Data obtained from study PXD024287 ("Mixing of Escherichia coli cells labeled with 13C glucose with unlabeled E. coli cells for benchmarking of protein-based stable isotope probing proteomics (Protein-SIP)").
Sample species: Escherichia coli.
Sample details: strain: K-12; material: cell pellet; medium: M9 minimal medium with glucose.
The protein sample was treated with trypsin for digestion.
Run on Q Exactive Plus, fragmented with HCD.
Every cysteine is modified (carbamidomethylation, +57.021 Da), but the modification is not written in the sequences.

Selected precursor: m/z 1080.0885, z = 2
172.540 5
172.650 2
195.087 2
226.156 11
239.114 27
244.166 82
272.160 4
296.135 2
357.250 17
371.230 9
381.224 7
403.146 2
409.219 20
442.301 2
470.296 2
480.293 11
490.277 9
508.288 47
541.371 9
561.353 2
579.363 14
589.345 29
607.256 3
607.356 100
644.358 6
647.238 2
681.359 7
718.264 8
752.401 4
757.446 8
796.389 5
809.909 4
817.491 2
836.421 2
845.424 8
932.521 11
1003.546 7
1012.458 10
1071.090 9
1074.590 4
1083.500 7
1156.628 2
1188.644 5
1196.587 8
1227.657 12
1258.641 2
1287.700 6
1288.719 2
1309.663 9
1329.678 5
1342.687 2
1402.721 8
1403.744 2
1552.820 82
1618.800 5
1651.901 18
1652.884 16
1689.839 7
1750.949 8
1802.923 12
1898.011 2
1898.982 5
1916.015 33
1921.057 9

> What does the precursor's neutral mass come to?
A neutral mass of 2158.162 Da follows from (m/z − 1.00728) × 2.

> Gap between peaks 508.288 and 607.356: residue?
The step is 99.068; valine (V) has residue mass 99.068 and matches it.

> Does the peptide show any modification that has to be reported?
Nope.

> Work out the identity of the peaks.
244.166	y(2) +PK
357.250	y(3) +I
541.371	y(5) +AI
757.446	y(7) +TD
1156.628	y(11)
1227.657	y(12) +A
1342.687	y(13) +D
1552.820	y(15) +PL
1651.901	y(16) +V
1750.949	y(17) +V
1921.057	y(19) +GL
239.114	b(2) +HT
296.135	b(3) +G
409.219	b(4) +L
508.288	b(5) +V
607.356	b(6) +V
817.491	b(8) +PL
932.521	b(9) +D
1003.546	b(10) +A
1074.590	b(11) +A
1188.644	b(12) +N
1287.700	b(13) +V
644.358	b(13) 2+
1402.721	b(14) +D
752.401	b(15) 2+ +T
1618.800	b(16) +D
809.909	b(16) 2+
1689.839	b(17) +A
845.424	b(17) 2+
1802.923	b(18) +I
1916.015	b(19) +I
226.156	y(2)-H2O
490.277	b(5)-H2O
589.345	b(6)-H2O
836.421	b(17)-H2O 2+
1898.011	b(19)-H2O
1898.982	b(19)-NH3
381.224	a(4)
480.293	a(5)
579.363	a(6)
1071.090	precursor-H2O 2+
272.160	int(TGL)
371.230	int(TGLV)
403.146	int(DTDA)

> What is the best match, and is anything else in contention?
HTGLVVPLDAANVDTDAIIPK
P(correct): 99%

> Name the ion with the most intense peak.
The ion b(6) gives the peak at m/z 607.356; it corresponds to the first 6 residues (HTGLVV), charge 1+.